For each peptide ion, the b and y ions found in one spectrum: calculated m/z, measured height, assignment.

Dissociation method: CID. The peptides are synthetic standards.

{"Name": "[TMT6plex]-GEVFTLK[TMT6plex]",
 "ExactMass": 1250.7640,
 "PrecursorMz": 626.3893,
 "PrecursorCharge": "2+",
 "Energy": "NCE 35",
 "mz_array": [287.192,376.276,416.234,489.360,515.303,590.407,662.371,737.476,763.419,836.544,876.503,965.587],
 "intensity_array": [14,63,98,39,60,56,50,100,45,69,34,14],
 "annotation": ["b1","y1","b2","y2","b3","y3","b4","y4","b5","y5","b6","y6"]}

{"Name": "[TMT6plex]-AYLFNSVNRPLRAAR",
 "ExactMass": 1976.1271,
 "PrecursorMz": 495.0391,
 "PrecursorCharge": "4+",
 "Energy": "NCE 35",
 "mz_array": [159.100,175.119,237.151,246.156,280.516,301.207,317.193,318.530,342.219,351.553,380.563,418.578,420.270,464.271,467.600,473.294,477.291,505.295,526.825,554.321,559.650,570.341,577.355,578.000,586.378,601.679,627.363,647.859,696.385,700.897,724.423,752.927,757.439,830.978,838.466,839.532,925.498],
 "intensity_array": [1,5,1,1,1,8,6,2,10,5,8,14,3,46,20,8,9,5,12,23,23,21,100,33,1,10,37,6,3,16,25,3,7,4,8,9,3],
 "annotation": ["y3++","y1","y4++","y2","y7+++","b1","y3","y8+++","y6++","y9+++","y10+++","y11+++","y7++","b2","y12+++","y4","y8++","y13+++","y9++","b12+++","y14+++","y10++","b3","b13+++","y5","b14+++","y11++","b9++","b10++","y12++","b4","b11++","y13++","b12++","b5","y7","b6"]}

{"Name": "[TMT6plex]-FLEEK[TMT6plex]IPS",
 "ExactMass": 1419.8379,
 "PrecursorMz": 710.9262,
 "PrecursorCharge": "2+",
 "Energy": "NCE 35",
 "mz_array": [377.239,490.323,553.337,609.879,619.365,658.405,673.445,748.408,802.487,931.530,1044.614,1105.666,1218.750],
 "intensity_array": [8,5,79,100,11,8,7,8,8,7,7,2,4],
 "annotation": ["b1","b2","b5++","b6++","b3","b7++","y4","b4","y5","y6","y7","b5","b6"]}

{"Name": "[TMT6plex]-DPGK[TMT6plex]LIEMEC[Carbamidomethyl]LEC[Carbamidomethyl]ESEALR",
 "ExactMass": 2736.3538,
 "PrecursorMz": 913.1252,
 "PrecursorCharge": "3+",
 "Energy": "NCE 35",
 "mz_array": [345.197,359.240,428.768,485.310,488.283,541.852,575.315,606.374,671.894,698.298,704.357,736.415,763.818,816.430,828.339,856.529,864.388,872.973,884.881,937.494,969.613,993.431,1017.509,1082.030,1082.697,1106.515,1120.052,1125.547,1148.563,1190.068,1197.089,1211.740,1225.586,1266.545,1282.128,1395.588,1471.823,1526.628,1655.671,1768.755],
 "intensity_array": [22,7,5,11,2,12,9,26,13,1,5,20,3,22,6,3,20,17,10,21,4,14,4,7,11,8,5,6,2,7,100,3,9,14,5,5,2,8,5,2],
 "annotation": ["b1","y3","b4++","b5++","y4","b6++","y5","b7++","b8++","y11++","y6","b9++","y12++","b10++","y13++","b4","y7","b11++","y14++","b12++","b5","y8","b13++","b14++","b6","y9","y16++","b15++","y17++","b16++","y18++","b7","b17++","y10","b18++","y11","b9","y12","y13","y14"]}

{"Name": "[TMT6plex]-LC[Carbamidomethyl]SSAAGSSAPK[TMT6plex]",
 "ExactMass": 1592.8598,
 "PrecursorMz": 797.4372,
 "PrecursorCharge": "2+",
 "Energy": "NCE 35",
 "mz_array": [343.254,376.276,459.266,473.328,502.782,503.285,544.366,546.298,590.317,626.314,631.398,677.349,718.430,748.386,775.451,819.423,846.488,876.445,917.525,963.477,1004.557,1050.509,1091.589,1121.546,1218.599,1251.620],
 "intensity_array": [13,26,2,100,4,17,14,3,12,20,21,22,26,36,80,38,28,15,16,18,15,25,22,58,4,29],
 "annotation": ["b1","y1","y8++","y2","y9++","b2","y3","y10++","b3","y11++","y4","b4","y5","b5","y6","b6","y7","b7","y8","b8","y9","b9","y10","b10","b11","y11"]}

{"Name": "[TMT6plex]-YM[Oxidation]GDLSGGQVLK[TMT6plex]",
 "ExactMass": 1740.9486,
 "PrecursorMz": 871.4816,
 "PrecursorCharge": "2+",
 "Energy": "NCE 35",
 "mz_array": [376.276,393.234,489.360,540.269,588.428,597.290,712.317,716.487,773.508,825.401,830.530,912.433,917.562,969.455,1026.476,1030.646,1145.673,1154.535,1202.694,1253.603,1349.730,1366.687],
 "intensity_array": [33,13,22,5,12,2,50,4,10,12,56,10,23,4,4,100,4,12,17,14,9,25],
 "annotation": ["y1","b1","y2","b2","y3","b3","b4","y4","y5","b5","y6","b6","y7","b7","b8","y8","y9","b9","y10","b10","y11","b11"]}

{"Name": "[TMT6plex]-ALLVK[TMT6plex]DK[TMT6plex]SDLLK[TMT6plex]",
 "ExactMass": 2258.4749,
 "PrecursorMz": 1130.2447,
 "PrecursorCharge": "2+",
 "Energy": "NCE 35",
 "mz_array": [376.276,414.291,489.360,527.375,549.868,581.384,602.444,626.444,717.471,728.497,772.013,804.503,817.526,829.526,867.061,886.068,923.603,942.610,980.145,983.702,1098.729,1161.761,1276.788,1455.987,1543.019,1634.046,1658.046,1733.114,1771.130,1846.198,1884.214,1959.282],
 "intensity_array": [11,7,7,11,1,7,53,9,5,1,2,8,4,85,9,16,10,23,16,15,100,86,17,6,4,12,62,7,6,5,15,3],
 "annotation": ["y1","b2","y2","b3","b6++","y6++","y3","b4","y4","b7++","b8++","y5","y8++","b9++","y9++","b10++","y10++","b11++","y11++","b5","b6","y6","y7","b7","b8","y8","b9","y9","b10","y10","b11","y11"]}